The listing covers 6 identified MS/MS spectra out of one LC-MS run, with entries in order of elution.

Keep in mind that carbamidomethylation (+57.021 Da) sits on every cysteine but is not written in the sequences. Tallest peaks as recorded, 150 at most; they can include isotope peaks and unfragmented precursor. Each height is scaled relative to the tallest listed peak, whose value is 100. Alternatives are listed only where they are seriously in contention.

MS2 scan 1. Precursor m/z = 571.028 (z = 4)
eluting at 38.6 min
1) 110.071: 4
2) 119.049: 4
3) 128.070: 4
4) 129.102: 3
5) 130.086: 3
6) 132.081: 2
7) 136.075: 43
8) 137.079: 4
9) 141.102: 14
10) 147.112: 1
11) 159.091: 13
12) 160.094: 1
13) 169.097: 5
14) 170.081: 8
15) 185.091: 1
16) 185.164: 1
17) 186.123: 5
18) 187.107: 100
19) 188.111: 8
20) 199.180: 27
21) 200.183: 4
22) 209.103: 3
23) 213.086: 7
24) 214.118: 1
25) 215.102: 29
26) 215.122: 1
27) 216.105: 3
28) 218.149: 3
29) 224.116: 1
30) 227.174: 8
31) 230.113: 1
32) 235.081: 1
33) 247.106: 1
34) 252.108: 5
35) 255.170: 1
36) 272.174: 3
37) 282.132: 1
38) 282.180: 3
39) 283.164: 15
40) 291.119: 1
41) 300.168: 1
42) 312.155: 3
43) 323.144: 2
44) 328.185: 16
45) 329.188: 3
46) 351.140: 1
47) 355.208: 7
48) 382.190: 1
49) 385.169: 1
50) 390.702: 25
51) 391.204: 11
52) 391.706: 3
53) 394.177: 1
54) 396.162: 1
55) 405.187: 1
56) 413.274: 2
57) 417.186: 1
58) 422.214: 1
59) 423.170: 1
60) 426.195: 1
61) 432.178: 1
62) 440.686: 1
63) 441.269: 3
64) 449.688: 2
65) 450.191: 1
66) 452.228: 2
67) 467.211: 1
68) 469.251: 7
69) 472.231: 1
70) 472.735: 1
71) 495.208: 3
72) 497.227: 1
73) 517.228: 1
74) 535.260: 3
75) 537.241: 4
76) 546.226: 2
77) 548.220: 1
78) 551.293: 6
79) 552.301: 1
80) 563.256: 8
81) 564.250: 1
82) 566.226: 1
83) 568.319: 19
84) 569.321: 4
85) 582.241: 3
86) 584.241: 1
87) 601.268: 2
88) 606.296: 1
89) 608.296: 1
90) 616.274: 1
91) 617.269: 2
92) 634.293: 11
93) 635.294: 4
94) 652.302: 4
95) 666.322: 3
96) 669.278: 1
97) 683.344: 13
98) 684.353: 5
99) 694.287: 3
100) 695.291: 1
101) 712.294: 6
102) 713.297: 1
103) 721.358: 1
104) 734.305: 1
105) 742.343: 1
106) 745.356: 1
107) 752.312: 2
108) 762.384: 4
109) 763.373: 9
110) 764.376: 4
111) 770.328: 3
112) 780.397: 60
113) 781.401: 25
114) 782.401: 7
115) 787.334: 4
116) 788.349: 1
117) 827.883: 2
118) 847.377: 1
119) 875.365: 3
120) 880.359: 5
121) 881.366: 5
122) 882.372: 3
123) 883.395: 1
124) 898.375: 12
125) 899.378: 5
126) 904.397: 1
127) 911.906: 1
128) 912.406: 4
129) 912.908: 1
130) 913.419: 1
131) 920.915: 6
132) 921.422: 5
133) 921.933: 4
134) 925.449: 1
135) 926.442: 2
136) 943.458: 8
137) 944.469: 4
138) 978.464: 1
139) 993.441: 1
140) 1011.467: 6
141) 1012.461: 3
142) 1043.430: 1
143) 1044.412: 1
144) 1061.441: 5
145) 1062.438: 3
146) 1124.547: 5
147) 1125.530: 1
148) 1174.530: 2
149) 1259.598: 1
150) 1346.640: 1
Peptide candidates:
#1 N(+0.98)VIIWGNHSSTQYPDVNHAK	firm, 99%
Modified residues: deamidation on N1; Theoretical neutral mass: 2280.0923 Da; Neutral mass: 2280.083 Da
Assigned peaks: 187.107 a2, 780.397 y7, 136.075 imm. Y, 215.102 b2, 199.180 int(II-CO), 781.401 y7 isotope, 390.702 y7++, 568.319 y5, 328.185 b3, 683.344 y6, 159.091 imm. W, 634.293 int(PDVNHA), 391.204 y7++ isotope, 763.373 y7-NH3, 943.458 y8, 188.111 a2 isotope, 227.174 int(II), 563.256 int(PDVNH), 213.086 int(PD), 469.251 y4, 782.401 y7 2nd isotope, 355.208 y3, 551.293 y5-NH3, 920.915 y16++, 921.422 y16++ isotope, 684.353 y6 isotope, 252.108 int(NH), 186.123 int(VN-CO), 764.376 y7-NH3 isotope, 569.321 y5 isotope, 110.071 imm. H, 944.469 y8 isotope, 635.294 int(PDVNHA) isotope, 912.406 y16-NH3++, 762.384 y7-H2O, 200.183 int(II-CO) isotope, 137.079 imm. Y isotope, 129.102 y1-H2O, 441.269 b4, 272.174 int(IW-CO), 391.706 y7++ 2nd isotope, 666.322 y6-NH3, 329.188 b3 isotope, 495.208 int(WGNH), 216.105 b2 isotope, 218.149 y2, 312.155 int(PDV), 130.086 y1-NH3, 209.103 int(HA), 323.144 int(NHA), 827.883 y15++, 413.274 a4, 926.442 y8-NH3, 452.228 y4-NH3, 396.162 int(GNHS), 185.091 int(PD-CO), 1259.598 y11, 1346.640 y12, 147.112 y1, 426.195 int(PDVN), 472.231 y8++, 422.214 int(VNHA), 742.343 y13++, 472.735 y8++ isotope, 160.094 imm. W isotope, 911.906 y16-H2O++, 925.449 y8-H2O, 300.168 int(IW), 230.113 int(TQ), 382.190 y7-NH3++, 214.118 int(VN), 224.116 int(NH-CO), 552.301 y5-NH3 isotope, 912.908 y16-NH3++ isotope

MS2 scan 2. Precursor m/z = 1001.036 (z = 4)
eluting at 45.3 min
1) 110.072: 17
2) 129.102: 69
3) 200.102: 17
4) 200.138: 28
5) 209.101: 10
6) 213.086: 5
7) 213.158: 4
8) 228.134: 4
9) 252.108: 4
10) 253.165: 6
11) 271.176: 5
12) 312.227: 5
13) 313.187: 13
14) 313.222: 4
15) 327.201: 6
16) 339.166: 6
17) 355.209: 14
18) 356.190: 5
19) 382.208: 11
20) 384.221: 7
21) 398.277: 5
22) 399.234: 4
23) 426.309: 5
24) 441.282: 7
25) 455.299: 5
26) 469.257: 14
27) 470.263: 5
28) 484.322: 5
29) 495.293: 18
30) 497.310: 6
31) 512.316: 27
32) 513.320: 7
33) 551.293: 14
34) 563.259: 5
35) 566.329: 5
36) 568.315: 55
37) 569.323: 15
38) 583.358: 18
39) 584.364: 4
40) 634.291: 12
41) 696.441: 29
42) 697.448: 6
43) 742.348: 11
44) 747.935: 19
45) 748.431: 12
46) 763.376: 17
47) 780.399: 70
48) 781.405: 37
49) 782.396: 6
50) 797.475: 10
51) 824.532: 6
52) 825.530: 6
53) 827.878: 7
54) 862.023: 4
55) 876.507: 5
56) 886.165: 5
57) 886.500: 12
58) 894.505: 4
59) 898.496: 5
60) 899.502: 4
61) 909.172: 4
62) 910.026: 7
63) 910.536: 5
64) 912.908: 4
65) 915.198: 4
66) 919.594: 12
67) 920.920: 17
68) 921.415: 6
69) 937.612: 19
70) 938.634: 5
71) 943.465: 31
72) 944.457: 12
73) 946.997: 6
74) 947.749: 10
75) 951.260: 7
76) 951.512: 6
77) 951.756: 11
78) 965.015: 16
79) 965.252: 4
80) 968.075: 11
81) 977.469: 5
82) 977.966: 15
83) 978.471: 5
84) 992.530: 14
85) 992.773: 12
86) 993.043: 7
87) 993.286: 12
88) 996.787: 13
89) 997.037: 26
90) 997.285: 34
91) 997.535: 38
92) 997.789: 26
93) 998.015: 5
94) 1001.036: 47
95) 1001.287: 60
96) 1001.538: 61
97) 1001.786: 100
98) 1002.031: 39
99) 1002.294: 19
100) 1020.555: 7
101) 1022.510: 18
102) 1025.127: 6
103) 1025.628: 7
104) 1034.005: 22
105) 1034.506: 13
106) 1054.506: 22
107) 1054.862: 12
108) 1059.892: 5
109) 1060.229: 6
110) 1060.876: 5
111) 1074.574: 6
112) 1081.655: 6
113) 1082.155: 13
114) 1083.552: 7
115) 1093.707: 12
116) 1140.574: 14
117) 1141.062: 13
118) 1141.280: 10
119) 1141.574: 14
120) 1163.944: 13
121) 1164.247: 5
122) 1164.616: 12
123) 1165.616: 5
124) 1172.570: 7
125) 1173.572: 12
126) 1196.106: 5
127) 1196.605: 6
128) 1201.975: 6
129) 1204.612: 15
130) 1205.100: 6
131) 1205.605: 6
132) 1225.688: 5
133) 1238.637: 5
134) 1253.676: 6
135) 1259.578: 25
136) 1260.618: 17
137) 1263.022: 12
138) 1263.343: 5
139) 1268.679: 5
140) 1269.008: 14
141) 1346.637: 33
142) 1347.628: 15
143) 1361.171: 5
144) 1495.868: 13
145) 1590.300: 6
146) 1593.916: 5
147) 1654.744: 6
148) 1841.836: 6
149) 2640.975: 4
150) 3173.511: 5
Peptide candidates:
#1 AKAQIALKLGVTANDVKNVIIWGNHSSTQYPDVNHAK	firm, 99%
Modified residues: none; Theoretical neutral mass: 4000.1283 Da; Neutral mass: 4000.115 Da
Assigned peaks: 1001.786 precursor++++ 3rd isotope, 780.399 y7, 129.102 y1-H2O, 1001.538 precursor++++ 2nd isotope, 1001.287 precursor++++ isotope, 568.315 y5, 1001.036 precursor++++, 997.535 precursor-NH3++++ 3rd isotope, 781.405 y7 isotope, 997.285 precursor-NH3++++ 2nd isotope, 1346.637 y12, 943.465 y8, 696.441 b7, 200.138 b2, 512.316 b5, 997.037 precursor-NH3++++ isotope, 1259.578 y11, 1054.506 y9-NH3, 1034.005 y18++, 937.612 b9, 747.935 b15++, 583.358 b6, 495.293 b5-NH3, 200.102 int(AQ), 110.072 imm. H, 763.376 y7-NH3, 920.920 y16++, 569.323 y5 isotope, 1204.612 y21++, 551.293 y5-NH3, 469.257 y4, 355.209 y3, 1140.574 y20++, 1163.944 y32+++, 1034.506 y18++ isotope, 313.187 int(AQI), 996.787 precursor-NH3++++, 748.431 b15++ isotope, 634.291 int(PDVNHA), 919.594 b9-H2O, 1093.707 b11, 951.756 y35++++ 2nd isotope, 382.208 b4-NH3, 742.348 y13++, 968.075 b19++, 797.475 b16++, 1172.570 y10, 910.026 b18-NH3++, 1083.552 y19++, 441.282 int(KAQI), 513.320 b5 isotope, 827.878 y15++, 384.221 int(AQIA), 951.260 y35++++, 1196.605 y21-NH3++ isotope, 951.512 y35++++ isotope, 253.165 b3-H2O, 921.415 y16++ isotope, 327.201 int(NVI), 1074.574 b30+++, 1060.229 y29+++ isotope, 824.532 b8, 697.448 b7 isotope, 1654.744 y15, 470.263 y4 isotope, 1059.892 y29+++, 213.086 int(PD), 1196.106 y21-NH3++, 426.309 int(IALK), 563.259 int(PDVNH), 398.277 int(KLGV), 484.322 a5, 271.176 b3, 1593.916 b16, 977.469 y17++, 566.329 b6-NH3, 455.299 int(KNVI), 313.222 int(ALK), 213.158 int(VI), 252.108 int(NH), 399.234 b4, 584.364 b6 isotope

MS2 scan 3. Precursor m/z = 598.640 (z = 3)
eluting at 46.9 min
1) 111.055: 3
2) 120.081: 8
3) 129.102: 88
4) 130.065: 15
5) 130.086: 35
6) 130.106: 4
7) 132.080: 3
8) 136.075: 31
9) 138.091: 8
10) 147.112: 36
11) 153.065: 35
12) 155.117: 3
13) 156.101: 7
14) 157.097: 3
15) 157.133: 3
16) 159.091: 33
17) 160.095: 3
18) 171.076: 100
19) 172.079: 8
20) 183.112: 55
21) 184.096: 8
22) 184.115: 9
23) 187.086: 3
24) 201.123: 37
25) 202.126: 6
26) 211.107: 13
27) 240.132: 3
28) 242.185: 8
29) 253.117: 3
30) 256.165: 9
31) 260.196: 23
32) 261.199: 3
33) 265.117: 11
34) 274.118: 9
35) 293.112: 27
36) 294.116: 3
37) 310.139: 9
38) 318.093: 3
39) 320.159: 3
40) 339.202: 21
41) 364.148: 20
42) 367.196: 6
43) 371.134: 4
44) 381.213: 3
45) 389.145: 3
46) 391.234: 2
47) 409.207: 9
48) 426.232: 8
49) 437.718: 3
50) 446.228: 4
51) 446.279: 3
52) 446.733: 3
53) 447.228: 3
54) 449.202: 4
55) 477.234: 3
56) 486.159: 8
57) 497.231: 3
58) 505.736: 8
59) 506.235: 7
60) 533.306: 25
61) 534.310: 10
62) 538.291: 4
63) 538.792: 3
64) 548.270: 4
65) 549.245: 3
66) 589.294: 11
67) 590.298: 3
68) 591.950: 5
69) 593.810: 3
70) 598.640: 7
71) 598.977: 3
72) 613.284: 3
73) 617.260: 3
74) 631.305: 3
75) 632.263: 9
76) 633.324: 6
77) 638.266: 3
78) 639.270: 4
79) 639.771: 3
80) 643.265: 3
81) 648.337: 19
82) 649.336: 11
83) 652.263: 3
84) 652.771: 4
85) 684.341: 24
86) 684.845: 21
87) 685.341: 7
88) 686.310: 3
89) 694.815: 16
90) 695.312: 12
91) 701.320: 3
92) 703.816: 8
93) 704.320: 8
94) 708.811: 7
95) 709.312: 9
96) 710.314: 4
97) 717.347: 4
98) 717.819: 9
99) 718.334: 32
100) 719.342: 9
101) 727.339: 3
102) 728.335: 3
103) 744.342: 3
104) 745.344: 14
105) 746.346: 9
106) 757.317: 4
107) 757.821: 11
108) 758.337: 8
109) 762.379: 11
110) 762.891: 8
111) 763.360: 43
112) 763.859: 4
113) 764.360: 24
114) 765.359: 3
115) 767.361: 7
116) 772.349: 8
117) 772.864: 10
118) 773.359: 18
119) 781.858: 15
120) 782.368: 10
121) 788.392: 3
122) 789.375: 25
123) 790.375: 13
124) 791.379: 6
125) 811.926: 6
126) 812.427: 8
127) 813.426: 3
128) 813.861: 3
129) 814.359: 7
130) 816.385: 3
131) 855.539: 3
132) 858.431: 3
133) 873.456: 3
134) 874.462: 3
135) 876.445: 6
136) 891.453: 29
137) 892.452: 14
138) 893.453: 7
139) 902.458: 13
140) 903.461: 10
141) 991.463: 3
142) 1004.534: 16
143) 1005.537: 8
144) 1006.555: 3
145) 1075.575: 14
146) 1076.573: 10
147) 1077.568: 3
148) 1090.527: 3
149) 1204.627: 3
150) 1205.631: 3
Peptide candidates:
#1 (+42.01)-EVGVYEALKDDSWLK	good, 90%
Modified residues: acetylation on the N-terminus; Theoretical neutral mass: 1792.8883 Da; Neutral mass: 1792.898 Da
Assigned peaks: 129.102 y1-H2O, 763.360 y6, 147.112 y1, 130.086 y1-NH3, 159.091 imm. W, 136.075 imm. Y, 891.453 y7, 533.306 y4, 684.341 y11++, 764.360 y6 isotope, 260.196 y2, 684.845 y11++ isotope, 364.148 int(YEA), 648.337 y5, 1004.534 y8, 892.452 y7 isotope, 745.344 y6-H2O, 1075.575 y9, 762.379 y13++, 649.336 y5 isotope, 534.310 y4 isotope, 1076.573 y9 isotope, 409.207 b4-H2O, 310.139 b3-H2O, 256.165 int(VGV), 746.346 y6-H2O isotope, 242.185 y2-H2O, 772.349 b7-H2O, 1005.537 y8 isotope, 812.427 y14++ isotope, 685.341 y11++ 2nd isotope, 893.453 y7 2nd isotope, 811.926 y14++, 130.106 y1-H2O isotope, 371.134 int(DSW-H2O), 449.202 int(GVYE), 446.228 y7++, 538.291 y9++, 253.117 b2-H2O, 477.234 int(YEAL), 593.810 y10-H2O++, 446.733 y7++ isotope, 446.279 y3, 1205.631 y10 isotope, 261.199 y2 isotope, 701.320 b6-H2O, 1077.568 y9 2nd isotope, 437.718 y7-NH3++, 320.159 int(GVY), 631.305 b11++, 765.359 y6 2nd isotope, 389.145 int(DSW), 318.093 int(DDS), 873.456 y7-H2O, 538.792 y9++ isotope, 160.095 imm. W isotope, 1204.627 y10

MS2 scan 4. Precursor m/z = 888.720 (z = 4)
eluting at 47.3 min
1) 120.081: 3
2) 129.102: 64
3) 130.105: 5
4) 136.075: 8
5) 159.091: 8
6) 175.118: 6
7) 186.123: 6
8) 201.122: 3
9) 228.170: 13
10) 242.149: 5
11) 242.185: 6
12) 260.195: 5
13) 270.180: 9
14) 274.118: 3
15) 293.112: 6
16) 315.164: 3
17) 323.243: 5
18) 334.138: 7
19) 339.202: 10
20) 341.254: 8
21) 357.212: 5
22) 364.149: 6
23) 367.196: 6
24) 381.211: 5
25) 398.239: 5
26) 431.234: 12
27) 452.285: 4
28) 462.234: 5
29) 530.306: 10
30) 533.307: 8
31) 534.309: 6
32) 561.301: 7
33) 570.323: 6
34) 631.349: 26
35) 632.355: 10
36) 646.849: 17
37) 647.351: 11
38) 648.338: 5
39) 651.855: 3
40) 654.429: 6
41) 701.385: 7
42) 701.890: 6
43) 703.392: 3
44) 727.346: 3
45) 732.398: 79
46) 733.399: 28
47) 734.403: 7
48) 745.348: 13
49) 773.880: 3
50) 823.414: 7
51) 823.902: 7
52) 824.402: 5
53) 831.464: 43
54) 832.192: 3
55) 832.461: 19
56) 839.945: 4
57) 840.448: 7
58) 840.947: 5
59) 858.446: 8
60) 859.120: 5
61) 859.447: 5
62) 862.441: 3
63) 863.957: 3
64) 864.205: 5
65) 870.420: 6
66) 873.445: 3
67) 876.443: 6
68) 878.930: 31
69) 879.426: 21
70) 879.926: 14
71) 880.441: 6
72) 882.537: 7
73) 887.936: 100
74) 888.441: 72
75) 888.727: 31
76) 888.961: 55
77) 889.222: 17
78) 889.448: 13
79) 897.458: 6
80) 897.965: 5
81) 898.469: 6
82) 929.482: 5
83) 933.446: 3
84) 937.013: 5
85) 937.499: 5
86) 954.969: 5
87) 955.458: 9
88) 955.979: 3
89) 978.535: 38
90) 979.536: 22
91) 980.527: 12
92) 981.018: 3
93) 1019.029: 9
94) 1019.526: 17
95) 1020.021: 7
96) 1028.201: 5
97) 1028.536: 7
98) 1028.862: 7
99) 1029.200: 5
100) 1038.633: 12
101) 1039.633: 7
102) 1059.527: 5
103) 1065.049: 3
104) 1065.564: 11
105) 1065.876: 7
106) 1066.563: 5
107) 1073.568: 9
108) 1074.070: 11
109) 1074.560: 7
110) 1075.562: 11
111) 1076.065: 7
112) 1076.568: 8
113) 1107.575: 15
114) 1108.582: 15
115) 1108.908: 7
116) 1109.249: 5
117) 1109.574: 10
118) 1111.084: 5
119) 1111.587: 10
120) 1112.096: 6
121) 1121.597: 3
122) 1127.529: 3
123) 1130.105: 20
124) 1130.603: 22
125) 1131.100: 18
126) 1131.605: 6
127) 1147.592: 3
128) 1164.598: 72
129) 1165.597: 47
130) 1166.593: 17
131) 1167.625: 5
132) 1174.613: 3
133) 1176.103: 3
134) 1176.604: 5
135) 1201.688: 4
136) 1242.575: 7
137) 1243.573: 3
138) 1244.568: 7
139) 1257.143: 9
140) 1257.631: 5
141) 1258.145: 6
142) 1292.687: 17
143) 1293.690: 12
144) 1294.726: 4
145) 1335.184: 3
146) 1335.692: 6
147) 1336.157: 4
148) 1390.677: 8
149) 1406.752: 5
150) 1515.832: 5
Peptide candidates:
#1 VKLQGKEVGVYEALKDDSWLKGEFVTTVQQR isolated at M+1	good, 90%
Modified residues: none; Theoretical neutral mass: 3549.8831 Da; Neutral mass: 3550.851 Da (M+1 peak)
Assigned peaks: 732.398 y6, 1164.598 y10, 1165.597 y10 isotope, 831.464 y7, 978.535 y8, 733.399 y6 isotope, 631.349 y5, 979.536 y8 isotope, 1130.603 b20++ isotope, 1130.105 b20++, 832.461 y7 isotope, 1131.100 b20++ 2nd isotope, 1166.593 y10 2nd isotope, 1292.687 y11, 1019.526 y17++ isotope, 646.849 y11++, 1107.575 y9, 1108.582 y9 isotope, 228.170 b2, 1293.690 y11 isotope, 1038.633 b10, 980.527 b18++, 431.234 y3, 1075.562 y18++, 1074.070 b19++ isotope, 647.351 y11++ isotope, 1111.587 y19++ isotope, 530.306 y4, 339.202 int(KEV-H2O), 632.355 y5 isotope, 1019.029 y17++, 1073.568 b19++, 1257.143 y21++, 341.254 b3, 136.075 imm. Y, 858.446 b23+++, 1076.568 y18++ 2nd isotope, 159.091 imm. W, 1028.862 y27+++ 2nd isotope, 1020.021 y17++ 2nd isotope, 1028.536 y27+++ isotope, 1039.633 b10 isotope, 840.448 y14++ isotope, 734.403 y6 2nd isotope, 882.537 b8, 701.385 b13++, 334.138 int(GEF), 1076.065 y18++ isotope, 293.112 int(YE), 898.469 y15++ 2nd isotope, 242.185 int(KL), 175.118 y1, 654.429 b6, 364.149 int(YEA), 1112.096 y19++ 2nd isotope, 186.123 int(GK), 1335.692 y23++ isotope, 897.458 y15++, 701.890 b13++ isotope, 1131.605 b20++ 3rd isotope, 1028.201 y27+++, 242.149 int(LQ), 462.234 int(KGEF), 897.965 y15++ isotope, 937.013 b17++, 954.969 y16++, 357.212 int(KEV), 1111.084 y19++, 323.243 b3-H2O, 840.947 y14++ 2nd isotope, 1029.200 y27+++ 3rd isotope, 452.285 b4-NH3, 839.945 y14++, 1201.688 b11, 315.164 int(GKE), 274.118 int(SW), 201.122 int(VT), 120.081 imm. F, 1065.049 b19-NH3++, 1335.184 y23++, 703.392 y12++

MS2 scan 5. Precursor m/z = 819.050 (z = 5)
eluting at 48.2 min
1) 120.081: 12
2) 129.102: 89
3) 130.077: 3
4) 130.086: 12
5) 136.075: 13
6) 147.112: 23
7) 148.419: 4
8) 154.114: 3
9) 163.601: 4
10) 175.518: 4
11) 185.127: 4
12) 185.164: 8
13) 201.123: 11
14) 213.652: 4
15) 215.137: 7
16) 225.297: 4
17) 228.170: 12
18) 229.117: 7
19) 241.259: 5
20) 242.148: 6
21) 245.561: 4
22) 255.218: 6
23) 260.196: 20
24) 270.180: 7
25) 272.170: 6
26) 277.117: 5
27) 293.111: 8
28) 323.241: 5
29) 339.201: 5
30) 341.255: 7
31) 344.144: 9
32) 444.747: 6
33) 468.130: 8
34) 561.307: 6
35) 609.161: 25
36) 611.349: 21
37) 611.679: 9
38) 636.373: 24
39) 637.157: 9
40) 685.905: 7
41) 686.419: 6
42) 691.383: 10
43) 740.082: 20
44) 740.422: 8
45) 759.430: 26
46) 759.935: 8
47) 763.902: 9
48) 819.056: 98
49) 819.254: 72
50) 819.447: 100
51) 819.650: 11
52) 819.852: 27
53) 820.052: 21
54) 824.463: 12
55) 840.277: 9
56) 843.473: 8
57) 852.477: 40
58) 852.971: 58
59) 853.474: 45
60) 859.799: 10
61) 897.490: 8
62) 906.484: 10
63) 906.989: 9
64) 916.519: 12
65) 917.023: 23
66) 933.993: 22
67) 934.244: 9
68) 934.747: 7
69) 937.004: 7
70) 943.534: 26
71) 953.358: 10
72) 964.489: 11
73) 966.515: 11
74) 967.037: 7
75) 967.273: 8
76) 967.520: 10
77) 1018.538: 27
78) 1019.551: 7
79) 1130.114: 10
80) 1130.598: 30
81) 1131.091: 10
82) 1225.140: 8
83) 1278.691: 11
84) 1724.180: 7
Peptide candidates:
#1 VKLQGKEVGVYEALKDDSWLKGEFVTTVQQRGAAVIK isolated at M+1	good, 90%
Modified residues: none; Theoretical neutral mass: 4089.2263 Da; Neutral mass: 4090.214 Da (M+1 peak)
Assigned peaks: 129.102 y1-H2O, 852.971 y16++ isotope, 853.474 y16++ 2nd isotope, 852.477 y16++, 636.373 y12++, 917.023 y17++ isotope, 147.112 y1, 611.349 y17+++, 740.082 y20+++, 260.196 y2, 136.075 imm. Y, 916.519 y17++, 120.081 imm. F, 228.170 b2, 130.086 y1-NH3, 1130.114 b20++, 611.679 y17+++ isotope, 740.422 y20+++ isotope, 843.473 y16-H2O++, 341.255 b3, 685.905 y13++, 937.004 b17++, 242.148 int(AAV), 323.241 b3-H2O

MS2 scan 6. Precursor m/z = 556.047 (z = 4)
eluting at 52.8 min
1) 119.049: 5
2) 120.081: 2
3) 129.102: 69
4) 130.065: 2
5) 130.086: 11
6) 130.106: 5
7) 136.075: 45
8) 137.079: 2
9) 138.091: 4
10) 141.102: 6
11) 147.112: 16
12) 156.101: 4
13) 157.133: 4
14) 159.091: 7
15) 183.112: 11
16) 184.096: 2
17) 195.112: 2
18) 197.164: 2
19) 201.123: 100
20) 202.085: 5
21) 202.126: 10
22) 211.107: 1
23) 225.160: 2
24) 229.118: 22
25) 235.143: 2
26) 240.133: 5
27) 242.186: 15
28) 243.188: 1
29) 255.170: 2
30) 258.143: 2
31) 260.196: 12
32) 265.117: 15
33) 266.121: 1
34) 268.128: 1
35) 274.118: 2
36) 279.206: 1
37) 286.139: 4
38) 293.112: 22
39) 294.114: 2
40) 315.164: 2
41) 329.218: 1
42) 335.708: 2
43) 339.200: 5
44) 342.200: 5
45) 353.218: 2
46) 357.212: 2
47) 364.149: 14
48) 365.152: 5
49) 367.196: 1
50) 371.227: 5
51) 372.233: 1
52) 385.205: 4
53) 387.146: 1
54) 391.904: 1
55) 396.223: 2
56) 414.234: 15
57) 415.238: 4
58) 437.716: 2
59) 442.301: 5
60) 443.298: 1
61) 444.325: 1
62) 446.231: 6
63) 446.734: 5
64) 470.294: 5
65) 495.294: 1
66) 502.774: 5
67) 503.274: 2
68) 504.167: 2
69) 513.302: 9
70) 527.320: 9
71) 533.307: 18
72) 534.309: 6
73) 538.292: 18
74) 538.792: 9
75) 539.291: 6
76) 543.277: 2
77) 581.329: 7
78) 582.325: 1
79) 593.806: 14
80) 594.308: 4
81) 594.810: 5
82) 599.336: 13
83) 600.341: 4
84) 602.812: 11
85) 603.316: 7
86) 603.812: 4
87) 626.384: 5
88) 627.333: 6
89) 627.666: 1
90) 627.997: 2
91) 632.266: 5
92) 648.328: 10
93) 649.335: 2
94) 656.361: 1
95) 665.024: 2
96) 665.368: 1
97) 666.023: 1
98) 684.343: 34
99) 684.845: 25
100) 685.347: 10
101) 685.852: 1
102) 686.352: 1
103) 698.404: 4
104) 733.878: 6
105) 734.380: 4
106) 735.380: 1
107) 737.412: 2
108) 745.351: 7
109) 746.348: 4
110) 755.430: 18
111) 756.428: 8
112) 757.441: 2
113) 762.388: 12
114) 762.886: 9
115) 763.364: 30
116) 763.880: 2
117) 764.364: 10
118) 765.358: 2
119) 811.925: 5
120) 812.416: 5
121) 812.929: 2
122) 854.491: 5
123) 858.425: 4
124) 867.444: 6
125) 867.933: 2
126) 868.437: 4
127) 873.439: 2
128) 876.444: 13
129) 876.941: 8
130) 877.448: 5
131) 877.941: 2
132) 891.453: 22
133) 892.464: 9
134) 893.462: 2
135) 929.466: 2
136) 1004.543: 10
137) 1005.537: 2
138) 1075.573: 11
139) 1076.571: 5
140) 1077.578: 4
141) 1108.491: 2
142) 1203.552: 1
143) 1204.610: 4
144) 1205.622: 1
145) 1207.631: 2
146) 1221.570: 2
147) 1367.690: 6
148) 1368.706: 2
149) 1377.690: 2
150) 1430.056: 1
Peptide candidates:
#1 (+43.01)-LQGKEVGVYEALKDDSWLK	good, 90%
Modified residues: carbamylation on the N-terminus; Theoretical neutral mass: 2220.1426 Da; Neutral mass: 2220.159 Da
Assigned peaks: 201.123 int(EV-CO), 129.102 a1, 136.075 imm. Y, 684.343 y11++, 763.364 y6, 684.845 y11++ isotope, 891.453 y7, 293.112 int(YE), 229.118 int(EV), 538.292 y9++, 533.307 y4, 147.112 y1, 265.117 int(YE-CO), 414.234 int(GKEV), 242.186 y2-H2O, 593.806 y10-H2O++, 364.149 int(YEA), 876.444 y15++, 260.196 y2, 762.388 y13++, 130.086 y1-NH3, 1075.573 y9, 602.812 y10++, 1004.543 y8, 648.328 y5, 764.364 y6 isotope, 202.126 int(EV-CO) isotope, 685.347 y11++ 2nd isotope, 892.464 y7 isotope, 538.792 y9++ isotope, 762.886 y13++ isotope, 876.941 y15++ isotope, 603.316 y10++ isotope, 159.091 imm. W, 745.351 y6-H2O, 627.333 y16+++, 867.444 y15-H2O++, 534.309 y4 isotope, 733.878 y12++, 539.291 y9++ 2nd isotope, 1367.690 y11, 446.231 y7++, 1076.571 y9 isotope, 339.200 int(KEV-H2O), 240.133 int(KE-H2O), 811.925 y14++, 594.810 y10-H2O++ 2nd isotope, 502.774 y8++, 130.106 a1 isotope, 446.734 y7++ isotope, 877.448 y15++ 2nd isotope, 365.152 int(YEA) isotope, 594.308 y10-H2O++ isotope, 1077.578 y9 2nd isotope, 286.139 int(EVG), 746.348 y6-H2O isotope, 603.812 y10++ 2nd isotope, 385.205 int(EVGV), 1204.610 y10, 734.380 y12++ isotope, 415.238 int(GKEV) isotope, 649.335 y5 isotope, 867.933 y15-NH3++, 893.462 y7 2nd isotope, 357.212 int(KEV), 873.439 y7-H2O, 274.118 int(SW), 294.114 int(YE) isotope, 315.164 int(GKE), 627.997 y16+++ 2nd isotope, 258.143 int(KE), 437.716 y7-NH3++, 503.274 y8++ isotope, 137.079 imm. Y isotope, 1205.622 y10 isotope, 685.852 y11++ 3rd isotope, 243.188 y2-H2O isotope, 268.128 b2-NH3, 211.107 int(EV-H2O), 627.666 y16+++ isotope, 266.121 int(YE-CO) isotope

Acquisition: The sample derives from Homo sapiens. The protein sample was treated with trypsin for digestion. Precursors were fragmented using HCD.